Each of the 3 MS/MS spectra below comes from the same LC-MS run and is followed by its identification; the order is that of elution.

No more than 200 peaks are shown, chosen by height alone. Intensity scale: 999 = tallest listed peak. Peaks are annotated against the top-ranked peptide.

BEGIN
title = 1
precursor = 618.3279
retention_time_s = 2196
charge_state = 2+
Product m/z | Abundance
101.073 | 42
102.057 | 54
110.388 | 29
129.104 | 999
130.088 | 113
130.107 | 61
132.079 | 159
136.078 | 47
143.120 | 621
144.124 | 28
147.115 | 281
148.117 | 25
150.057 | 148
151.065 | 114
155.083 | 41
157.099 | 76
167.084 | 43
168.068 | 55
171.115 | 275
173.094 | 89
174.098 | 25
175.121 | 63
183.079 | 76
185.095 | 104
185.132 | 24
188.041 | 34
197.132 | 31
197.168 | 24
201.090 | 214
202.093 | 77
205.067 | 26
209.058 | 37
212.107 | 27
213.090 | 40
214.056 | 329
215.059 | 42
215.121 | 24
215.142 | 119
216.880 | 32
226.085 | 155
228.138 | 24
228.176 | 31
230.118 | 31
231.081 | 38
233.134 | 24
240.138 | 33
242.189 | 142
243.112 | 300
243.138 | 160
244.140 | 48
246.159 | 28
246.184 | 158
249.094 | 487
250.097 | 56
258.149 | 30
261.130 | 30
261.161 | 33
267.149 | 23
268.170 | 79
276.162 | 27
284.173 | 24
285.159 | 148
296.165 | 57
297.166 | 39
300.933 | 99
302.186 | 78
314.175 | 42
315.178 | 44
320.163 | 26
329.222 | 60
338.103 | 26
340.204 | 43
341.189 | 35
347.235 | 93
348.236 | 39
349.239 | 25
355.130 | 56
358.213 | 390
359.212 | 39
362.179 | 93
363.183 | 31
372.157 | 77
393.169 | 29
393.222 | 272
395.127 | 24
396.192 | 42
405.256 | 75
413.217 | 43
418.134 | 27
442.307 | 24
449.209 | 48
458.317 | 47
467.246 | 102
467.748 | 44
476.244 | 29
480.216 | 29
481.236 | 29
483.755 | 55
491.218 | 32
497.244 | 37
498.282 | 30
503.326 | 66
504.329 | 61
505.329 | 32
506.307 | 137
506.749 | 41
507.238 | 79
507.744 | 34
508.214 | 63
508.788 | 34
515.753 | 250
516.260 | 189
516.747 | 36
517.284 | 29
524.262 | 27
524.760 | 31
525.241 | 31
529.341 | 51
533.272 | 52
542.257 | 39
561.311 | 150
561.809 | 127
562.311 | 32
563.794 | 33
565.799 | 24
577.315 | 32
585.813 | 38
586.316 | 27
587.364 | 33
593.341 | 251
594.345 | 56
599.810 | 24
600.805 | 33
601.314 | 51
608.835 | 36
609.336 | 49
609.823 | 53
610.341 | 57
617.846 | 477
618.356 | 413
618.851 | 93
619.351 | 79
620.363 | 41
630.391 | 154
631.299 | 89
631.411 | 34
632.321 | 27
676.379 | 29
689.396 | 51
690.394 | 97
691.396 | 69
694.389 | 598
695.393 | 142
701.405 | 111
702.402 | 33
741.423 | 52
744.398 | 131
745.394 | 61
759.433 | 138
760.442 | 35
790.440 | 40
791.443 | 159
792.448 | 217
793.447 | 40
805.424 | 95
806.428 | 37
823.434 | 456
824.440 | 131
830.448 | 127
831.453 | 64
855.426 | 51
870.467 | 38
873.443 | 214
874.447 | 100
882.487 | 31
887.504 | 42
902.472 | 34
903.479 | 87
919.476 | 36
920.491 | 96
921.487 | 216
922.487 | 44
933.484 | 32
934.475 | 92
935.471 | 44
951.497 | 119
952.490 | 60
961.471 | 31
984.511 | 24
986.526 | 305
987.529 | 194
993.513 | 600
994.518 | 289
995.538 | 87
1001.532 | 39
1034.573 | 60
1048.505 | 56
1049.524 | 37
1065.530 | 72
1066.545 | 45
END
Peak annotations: imm Q 101.073, imm E 102.057, y1-H2O 129.104, y1-NH3 130.088, y1-H2O 13C 130.107, a2 143.120, a2 13C 144.124, y1 147.115, y1 13C 148.117, b2 171.115, y2 246.184, b3-H2O 267.149, b3 285.159, y3-CH4SO 329.222, int. NQE 372.157, y3 393.222, b4-NH3 396.192, b4 413.217, y4-CH4SO 442.307, int. TSIM(ox) 449.209, y8-H2O++ 467.246, y8-H2O++ 13C 467.748, y4 506.307, y9-NH3++ 524.760, b5-NH3 525.241, y5-CH4SO 529.341, y9++ 533.272, y5 593.341, y5 13C 594.345, y6-CH4SO 630.391, y6-H2O 676.379, y6 694.389, y6 13C 695.393, y7-CH4SO 759.433, y7-CH4SO 13C 760.442, y7-H2O 805.424, y7-H2O 13C 806.428, y7 823.434, y7 13C 824.440, y8-H2O 933.484, y8 951.497, y9-CH4SO 1001.532, y9-NH3 1048.505, y9 1065.530
Ranking:
1. GLNQETSIM(ox)VK [near certain]
PTMs: oxidation on M9
Chemical formula: C51H90N14O19S
Monoisotopic mass: 1234.6227 Da
Cleavages seen: 9 of 10
Probable co-eluting peptide: TM(ox)IELDGTPNK (2+), giving b2 249.094, y2 261.161, y3 358.213, b3 362.179, y7 744.398, y8 873.443, y9 986.526

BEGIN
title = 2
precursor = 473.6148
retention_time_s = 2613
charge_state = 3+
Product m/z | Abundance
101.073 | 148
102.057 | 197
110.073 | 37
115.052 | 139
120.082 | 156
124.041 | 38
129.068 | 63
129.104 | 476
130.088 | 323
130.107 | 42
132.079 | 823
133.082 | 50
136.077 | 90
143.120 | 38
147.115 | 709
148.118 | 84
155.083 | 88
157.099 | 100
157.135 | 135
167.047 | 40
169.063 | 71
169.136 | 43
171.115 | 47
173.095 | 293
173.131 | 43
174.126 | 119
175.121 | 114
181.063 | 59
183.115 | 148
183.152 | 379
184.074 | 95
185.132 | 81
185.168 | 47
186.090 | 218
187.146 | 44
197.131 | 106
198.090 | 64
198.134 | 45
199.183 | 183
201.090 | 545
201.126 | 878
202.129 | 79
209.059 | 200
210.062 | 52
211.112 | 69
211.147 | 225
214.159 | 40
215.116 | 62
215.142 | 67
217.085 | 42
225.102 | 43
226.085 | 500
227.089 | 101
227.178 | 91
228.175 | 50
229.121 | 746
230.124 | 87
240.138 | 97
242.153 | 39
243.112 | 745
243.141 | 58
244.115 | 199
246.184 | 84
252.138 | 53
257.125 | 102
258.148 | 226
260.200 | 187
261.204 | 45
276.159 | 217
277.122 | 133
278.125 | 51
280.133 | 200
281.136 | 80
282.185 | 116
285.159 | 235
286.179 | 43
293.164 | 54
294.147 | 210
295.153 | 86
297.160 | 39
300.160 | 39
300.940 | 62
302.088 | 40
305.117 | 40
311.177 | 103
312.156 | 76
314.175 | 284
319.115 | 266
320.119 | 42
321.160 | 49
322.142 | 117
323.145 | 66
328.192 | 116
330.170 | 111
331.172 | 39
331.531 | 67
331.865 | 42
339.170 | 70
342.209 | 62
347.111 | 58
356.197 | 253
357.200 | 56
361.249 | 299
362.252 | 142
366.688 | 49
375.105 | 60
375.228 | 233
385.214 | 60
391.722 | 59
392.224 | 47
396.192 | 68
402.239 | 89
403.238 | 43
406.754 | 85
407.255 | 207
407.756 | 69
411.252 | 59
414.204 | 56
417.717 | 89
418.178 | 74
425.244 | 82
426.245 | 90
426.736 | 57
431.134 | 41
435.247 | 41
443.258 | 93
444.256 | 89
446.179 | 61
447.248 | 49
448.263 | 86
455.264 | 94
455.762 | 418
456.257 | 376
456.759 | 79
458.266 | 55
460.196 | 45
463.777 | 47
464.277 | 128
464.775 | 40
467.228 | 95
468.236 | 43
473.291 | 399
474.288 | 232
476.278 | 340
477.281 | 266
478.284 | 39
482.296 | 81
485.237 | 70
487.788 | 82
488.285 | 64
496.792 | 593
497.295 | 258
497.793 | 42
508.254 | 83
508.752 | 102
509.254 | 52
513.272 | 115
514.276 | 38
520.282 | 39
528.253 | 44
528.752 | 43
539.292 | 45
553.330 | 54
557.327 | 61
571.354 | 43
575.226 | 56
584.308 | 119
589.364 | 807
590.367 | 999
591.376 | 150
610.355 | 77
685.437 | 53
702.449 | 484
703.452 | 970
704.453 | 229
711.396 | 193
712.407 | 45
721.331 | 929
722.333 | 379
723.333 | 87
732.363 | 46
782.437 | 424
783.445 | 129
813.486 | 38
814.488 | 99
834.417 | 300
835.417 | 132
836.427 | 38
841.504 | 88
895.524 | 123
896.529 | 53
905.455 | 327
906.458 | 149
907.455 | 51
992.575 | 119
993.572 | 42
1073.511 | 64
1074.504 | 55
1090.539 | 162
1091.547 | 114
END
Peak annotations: imm Q 101.073, imm E 102.057, imm H 110.073, a2 173.095, y1 175.121, b2 201.090, a3 286.179, b3 314.175, y7++ 391.722, y7++ 13C 392.224, y3 411.252, y8++ 448.263, y4-H2O 464.277, y9-H2O++ 487.788, y9-H2O++ 13C 488.285, y9++ 496.792, y9++ 13C 497.295, y9++ 13C2 497.793, y10++ 553.330, y5 610.355, y6 711.396, y7 782.437, y7 13C 783.445, y8 895.524, y8 13C 896.529, y9 992.575, y9 13C 993.572
Ranking:
1. AEIIPLATQAHVR [very likely]
PTMs: none
Chemical formula: C63H107N19O18
Monoisotopic mass: 1417.8041 Da
Cleavages seen: 9 of 12

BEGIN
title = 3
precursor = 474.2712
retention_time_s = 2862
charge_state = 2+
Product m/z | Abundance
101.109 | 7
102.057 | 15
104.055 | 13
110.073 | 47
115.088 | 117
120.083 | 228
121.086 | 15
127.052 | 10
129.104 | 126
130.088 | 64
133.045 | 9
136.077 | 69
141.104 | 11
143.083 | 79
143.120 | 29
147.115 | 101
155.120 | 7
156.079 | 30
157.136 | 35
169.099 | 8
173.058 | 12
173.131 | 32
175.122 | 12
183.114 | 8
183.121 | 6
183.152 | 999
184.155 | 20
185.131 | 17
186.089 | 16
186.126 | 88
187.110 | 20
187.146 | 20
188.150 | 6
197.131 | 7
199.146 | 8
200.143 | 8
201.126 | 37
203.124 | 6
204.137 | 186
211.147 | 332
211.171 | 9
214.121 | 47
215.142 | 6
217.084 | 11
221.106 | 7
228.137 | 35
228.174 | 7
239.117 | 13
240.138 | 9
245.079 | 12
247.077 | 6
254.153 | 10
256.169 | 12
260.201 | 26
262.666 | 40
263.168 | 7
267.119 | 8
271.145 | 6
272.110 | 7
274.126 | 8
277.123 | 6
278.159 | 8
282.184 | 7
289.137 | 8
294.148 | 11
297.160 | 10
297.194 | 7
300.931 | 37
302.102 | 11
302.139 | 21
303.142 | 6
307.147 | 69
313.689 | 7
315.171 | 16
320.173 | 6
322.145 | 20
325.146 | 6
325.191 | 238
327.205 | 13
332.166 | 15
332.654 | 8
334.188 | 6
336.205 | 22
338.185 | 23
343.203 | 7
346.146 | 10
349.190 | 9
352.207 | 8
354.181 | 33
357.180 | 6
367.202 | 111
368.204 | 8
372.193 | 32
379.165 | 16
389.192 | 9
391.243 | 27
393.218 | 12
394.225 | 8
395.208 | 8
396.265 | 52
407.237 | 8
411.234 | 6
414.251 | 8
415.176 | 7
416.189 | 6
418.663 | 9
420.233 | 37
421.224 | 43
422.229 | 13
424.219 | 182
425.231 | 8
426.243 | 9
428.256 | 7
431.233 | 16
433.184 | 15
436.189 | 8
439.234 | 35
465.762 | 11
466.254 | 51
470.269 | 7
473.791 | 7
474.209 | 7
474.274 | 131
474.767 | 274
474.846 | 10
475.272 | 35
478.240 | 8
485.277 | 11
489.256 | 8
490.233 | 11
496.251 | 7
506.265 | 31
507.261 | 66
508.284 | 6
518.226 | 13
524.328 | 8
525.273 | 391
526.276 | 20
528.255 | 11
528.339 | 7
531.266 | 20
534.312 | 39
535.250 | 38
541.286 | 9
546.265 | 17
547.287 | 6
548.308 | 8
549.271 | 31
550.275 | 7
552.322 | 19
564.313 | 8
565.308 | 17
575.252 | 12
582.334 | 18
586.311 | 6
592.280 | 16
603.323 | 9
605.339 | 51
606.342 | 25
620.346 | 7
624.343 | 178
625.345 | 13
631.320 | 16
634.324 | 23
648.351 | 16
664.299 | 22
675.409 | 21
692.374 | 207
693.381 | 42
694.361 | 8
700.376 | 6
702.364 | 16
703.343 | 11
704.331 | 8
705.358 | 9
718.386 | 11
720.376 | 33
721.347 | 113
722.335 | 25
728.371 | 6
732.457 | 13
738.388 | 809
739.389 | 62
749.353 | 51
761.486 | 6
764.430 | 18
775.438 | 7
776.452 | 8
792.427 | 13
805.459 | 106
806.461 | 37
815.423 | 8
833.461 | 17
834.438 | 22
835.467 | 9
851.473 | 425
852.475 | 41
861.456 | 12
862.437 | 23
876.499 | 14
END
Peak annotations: imm K 101.109, imm M 104.055, a2 115.088, y1-H2O 129.104, y1-NH3 130.088, b2 143.083, y1 147.115, a3 228.174, b3 256.169, y2 260.201, b4-H2O 325.191, b4 343.203, y3 391.243, prec-NH3++ 465.762, prec++ 474.274, y5 605.339, y5 13C 606.342, y6 692.374, y6 13C 693.381, y7 805.459, y7 13C 806.461, y8 876.499
Ranking:
1. AALSVDMLK [near certain]
PTMs: none
Chemical formula: C41H74N10O13S
Monoisotopic mass: 946.5158 Da
Cleavages seen: 7 of 8

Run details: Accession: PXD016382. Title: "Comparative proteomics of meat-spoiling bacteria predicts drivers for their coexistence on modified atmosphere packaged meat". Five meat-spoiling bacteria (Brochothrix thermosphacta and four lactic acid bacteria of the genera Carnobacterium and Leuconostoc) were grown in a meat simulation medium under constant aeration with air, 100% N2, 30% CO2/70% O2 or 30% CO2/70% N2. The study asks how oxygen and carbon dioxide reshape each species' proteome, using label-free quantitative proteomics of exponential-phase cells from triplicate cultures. Conditions of this sample: material: bacterial cells; medium: meat simulation medium; time: exponential growth phase. The enzyme used for digestion was trypsin. Measured on Q Exactive HF-X (HCD).